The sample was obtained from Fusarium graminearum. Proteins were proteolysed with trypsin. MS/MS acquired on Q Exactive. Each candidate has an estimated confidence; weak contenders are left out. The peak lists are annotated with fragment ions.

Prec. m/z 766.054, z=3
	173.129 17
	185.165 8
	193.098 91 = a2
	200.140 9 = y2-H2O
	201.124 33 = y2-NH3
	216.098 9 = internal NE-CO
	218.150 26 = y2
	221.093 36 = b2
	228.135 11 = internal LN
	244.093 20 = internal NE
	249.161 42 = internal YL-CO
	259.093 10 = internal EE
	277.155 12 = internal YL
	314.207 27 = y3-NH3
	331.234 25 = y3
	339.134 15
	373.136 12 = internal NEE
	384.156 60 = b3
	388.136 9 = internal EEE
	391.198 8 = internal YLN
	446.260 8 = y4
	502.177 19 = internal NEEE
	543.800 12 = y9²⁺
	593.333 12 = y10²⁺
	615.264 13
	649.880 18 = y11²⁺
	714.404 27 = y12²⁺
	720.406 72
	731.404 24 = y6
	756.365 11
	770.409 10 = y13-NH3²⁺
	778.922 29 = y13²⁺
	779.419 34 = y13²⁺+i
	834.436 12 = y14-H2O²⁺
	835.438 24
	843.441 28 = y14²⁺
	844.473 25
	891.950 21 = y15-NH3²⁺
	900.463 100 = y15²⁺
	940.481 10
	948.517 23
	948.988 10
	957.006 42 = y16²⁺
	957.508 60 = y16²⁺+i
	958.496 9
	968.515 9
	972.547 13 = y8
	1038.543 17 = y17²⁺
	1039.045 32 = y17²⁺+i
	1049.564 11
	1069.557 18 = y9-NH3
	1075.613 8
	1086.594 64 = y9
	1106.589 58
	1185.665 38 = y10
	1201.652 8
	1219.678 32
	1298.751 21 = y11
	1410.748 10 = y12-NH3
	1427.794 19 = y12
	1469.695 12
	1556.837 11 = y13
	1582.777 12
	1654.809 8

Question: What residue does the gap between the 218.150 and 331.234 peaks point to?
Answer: The gap amounts to 113.084; the matching residue is leucine or isoleucine (L/I) at residue mass 113.084.

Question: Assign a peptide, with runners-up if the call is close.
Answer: GYYLNEEELVNQIREDLAK, 99%
Apparently also in the isolation window: SLILGTLDPTFSLR, charge 2, m/z 766.94; its peaks: y6 720.406, y7 835.438, y8 948.517, y9 1049.564, y10 1106.589, y11 1219.678